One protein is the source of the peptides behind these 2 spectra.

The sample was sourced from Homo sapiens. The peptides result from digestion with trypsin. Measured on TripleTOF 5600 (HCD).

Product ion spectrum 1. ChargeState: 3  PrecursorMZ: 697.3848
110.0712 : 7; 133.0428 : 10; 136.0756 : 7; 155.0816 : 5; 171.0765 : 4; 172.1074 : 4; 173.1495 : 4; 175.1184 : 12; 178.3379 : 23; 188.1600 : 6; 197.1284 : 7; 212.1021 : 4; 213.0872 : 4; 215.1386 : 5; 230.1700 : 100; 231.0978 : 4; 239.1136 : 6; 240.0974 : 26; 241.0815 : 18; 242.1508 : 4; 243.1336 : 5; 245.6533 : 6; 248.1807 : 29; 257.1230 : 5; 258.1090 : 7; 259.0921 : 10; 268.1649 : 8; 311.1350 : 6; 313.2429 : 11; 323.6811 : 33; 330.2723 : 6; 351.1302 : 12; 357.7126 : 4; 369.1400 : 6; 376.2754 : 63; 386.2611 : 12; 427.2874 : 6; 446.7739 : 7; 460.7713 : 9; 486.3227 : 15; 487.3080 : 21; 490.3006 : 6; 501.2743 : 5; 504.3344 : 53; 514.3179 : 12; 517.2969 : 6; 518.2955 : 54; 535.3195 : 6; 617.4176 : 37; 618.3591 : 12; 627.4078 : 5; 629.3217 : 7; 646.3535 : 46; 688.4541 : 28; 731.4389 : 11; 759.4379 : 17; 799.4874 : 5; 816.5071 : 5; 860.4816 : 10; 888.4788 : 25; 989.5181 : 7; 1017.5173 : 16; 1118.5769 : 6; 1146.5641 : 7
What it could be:
* C(cam)K(tmt)QLEEEQQALQK(tmt) - 0.99
Fragment matches: a_1 (133.04), internal LE-28 (215.14), intact tag (230.17), internal EE-28 (231.10), internal EQ-18 (240.10), internal EE-18 (241.08), internal QL (242.15), internal LE (243.13), internal QQ (257.12), internal EQ (258.11), internal EE (259.09), b_3^2 (323.68), y_1 (376.28), y_2-18 (486.32), y_2-17 (487.31), a_2 (490.30), y_2 (504.33), b_2 (518.30), y_3 (617.42), a_3 (618.36), b_3-17 (629.32), b_3 (646.35), y_4 (688.45), a_4 (731.44), b_4 (759.44), y_5-17 (799.49), y_5 (816.51), a_5 (860.48), b_5 (888.48), b_6 (1017.52), a_7 (1118.58), b_7 (1146.56)

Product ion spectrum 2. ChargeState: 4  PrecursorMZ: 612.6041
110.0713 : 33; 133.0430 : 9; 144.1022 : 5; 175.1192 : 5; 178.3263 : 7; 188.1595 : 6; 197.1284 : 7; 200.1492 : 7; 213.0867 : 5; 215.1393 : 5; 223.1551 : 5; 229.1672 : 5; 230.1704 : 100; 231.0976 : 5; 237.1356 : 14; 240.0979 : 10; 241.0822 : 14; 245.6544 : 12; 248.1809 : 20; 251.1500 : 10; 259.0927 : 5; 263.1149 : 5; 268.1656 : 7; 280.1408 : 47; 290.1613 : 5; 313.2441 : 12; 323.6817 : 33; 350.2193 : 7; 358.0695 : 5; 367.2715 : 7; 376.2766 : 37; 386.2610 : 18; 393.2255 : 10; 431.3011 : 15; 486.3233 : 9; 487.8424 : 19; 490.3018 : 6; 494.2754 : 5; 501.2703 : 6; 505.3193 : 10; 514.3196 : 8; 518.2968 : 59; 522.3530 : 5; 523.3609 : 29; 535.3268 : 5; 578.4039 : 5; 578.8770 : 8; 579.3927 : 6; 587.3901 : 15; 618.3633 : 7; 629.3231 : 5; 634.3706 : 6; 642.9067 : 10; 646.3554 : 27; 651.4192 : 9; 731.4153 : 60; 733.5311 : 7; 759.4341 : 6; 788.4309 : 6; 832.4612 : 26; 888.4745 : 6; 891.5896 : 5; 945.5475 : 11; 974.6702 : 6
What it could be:
* C(cam)K(tmt)QLEEEQQALQK(tmt)K(tmt) - 0.99
Fragment matches: a_1 (133.04), intact tag (230.17), b_3^2 (323.68), y_2^2 (367.27), y_1 (376.28), y_3^2 (431.30), y_4^2 (487.84), a_2 (490.30), b_2-17 (501.27), b_2 (518.30), y_5^2 (523.36), y_6-17^2 (578.88), y_6^2 (587.39), a_3 (618.36), b_3-17 (629.32), y_7-17^2 (642.91), b_3 (646.36), y_7^2 (651.42), y_2 (733.53), b_4 (759.43), b_5 (888.47), y_4 (974.67)

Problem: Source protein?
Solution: Tropomyosin beta chain (TPM2, P07951).

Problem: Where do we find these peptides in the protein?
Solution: CKQLEEEQQALQK (36-48), CKQLEEEQQALQKK (36-49).

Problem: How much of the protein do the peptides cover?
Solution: Covered: 14 of 284 residues = 5%.